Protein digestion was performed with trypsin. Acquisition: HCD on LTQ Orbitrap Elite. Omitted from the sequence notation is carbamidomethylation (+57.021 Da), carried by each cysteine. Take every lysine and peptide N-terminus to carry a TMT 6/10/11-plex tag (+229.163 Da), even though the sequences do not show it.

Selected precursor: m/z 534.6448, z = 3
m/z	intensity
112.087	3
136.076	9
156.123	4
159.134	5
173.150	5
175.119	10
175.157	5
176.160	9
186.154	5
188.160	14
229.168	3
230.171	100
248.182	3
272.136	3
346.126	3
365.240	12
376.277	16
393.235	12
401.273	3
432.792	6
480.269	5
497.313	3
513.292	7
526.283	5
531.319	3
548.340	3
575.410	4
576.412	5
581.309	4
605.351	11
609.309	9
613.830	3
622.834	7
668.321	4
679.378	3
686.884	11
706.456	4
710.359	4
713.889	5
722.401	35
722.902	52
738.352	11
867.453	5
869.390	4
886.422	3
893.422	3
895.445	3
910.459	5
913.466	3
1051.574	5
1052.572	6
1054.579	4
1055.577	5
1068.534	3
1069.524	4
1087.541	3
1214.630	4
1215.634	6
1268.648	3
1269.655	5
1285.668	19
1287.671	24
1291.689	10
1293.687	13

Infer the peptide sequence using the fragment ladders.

The neutral mass is 1600.913 Da for the 3+ precursor at m/z 534.6448.

b series read N-terminus first; origin at a proton (1.007):
b1 393.235: +392.228 = Y with the terminal +229.16
b2 480.269: +87.034 = S
b3 609.309: +129.040 = E
b4 738.352: +129.043 = E
b5 869.390: +131.038 = M
From the last b ion up to MH+ less water: 714.52 = a gap consistent with K(+229.16) + K(+229.16)

From these steps alone: YSEEM<gap 714.52>.

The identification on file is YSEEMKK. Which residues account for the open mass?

K[TMT6plex]K[TMT6plex] accounts for the 714.52 gap (calc. 714.516).
Whole peptide: calculated 1600.910 Da, measured 1600.913.

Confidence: 0.99
Identified fragments: 136.076 is imm Y; 230.171 is whole tag; 365.240 is a1; 376.277 is y1; 393.235 is b1; 432.792 is y3^2; 480.269 is b2; 497.313 is y4^2; 581.309 is a3; 605.351 is y6^2; 609.309 is b3; 613.830 is b6^2; 710.359 is a4; 738.352 is b4; 869.390 is b5